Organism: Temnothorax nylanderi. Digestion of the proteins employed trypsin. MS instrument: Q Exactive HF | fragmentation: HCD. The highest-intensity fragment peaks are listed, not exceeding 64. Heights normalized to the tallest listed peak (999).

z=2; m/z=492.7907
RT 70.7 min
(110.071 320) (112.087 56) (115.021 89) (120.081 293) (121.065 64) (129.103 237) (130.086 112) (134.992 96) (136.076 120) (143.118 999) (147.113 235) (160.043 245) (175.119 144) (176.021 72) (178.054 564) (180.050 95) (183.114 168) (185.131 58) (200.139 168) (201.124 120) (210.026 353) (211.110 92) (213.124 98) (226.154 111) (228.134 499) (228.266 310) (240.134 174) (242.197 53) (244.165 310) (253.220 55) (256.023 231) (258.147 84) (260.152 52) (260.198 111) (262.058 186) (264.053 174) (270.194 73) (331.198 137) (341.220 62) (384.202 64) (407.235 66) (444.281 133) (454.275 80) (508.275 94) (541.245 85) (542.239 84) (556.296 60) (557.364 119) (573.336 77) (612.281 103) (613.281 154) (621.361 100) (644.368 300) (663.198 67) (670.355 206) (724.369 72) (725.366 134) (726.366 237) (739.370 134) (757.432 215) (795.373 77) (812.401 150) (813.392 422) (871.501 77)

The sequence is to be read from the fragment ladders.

Precursor record: m/z 492.7907 | charge 2+ | neutral mass 983.567 Da.

We read the y series from the C-terminus, starting from water plus a proton (19.018):
y1 147.113: +128.095 = K
y2 244.165: +97.052 = P
y3 331.198: +87.033 = S
y4 444.281: +113.083 = L/I
y5 573.336: +129.055 = E
y6 644.368: +71.032 = A
y7 757.432: +113.064 = L/I
From the last y ion to the whole peptide (MH+): 227.14 = a gap, perhaps A + R, or L/I + N, or Q + V

b series, read from the N-terminus, starting from a proton (1.007):
b2 228.134: +227.127 = a gap, perhaps A + R, or L/I + N, or Q + V
b3 341.220: +113.086 = L/I

What the steps support is [227.127]LAELSPK; they leave the rest open. Mass does not tell L from I, so L stands for either.

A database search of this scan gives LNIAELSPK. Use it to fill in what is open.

227.127: LN, 227.127 by calculation
The peptide's calculated mass is 983.565 Da.

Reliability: almost certain, 99%
Labelled peaks:
y1: 147.113
y2: 244.165
y3: 331.198
y4: 444.281
y5: 573.336
y6: 644.368
y7: 757.432
y8: 871.501
b2: 228.134
b3: 341.220
y1-H2O: 129.103
y1-NH3: 130.086
y2-H2O: 226.154
y5-NH3: 556.296
b2-NH3: 211.110
a2: 200.139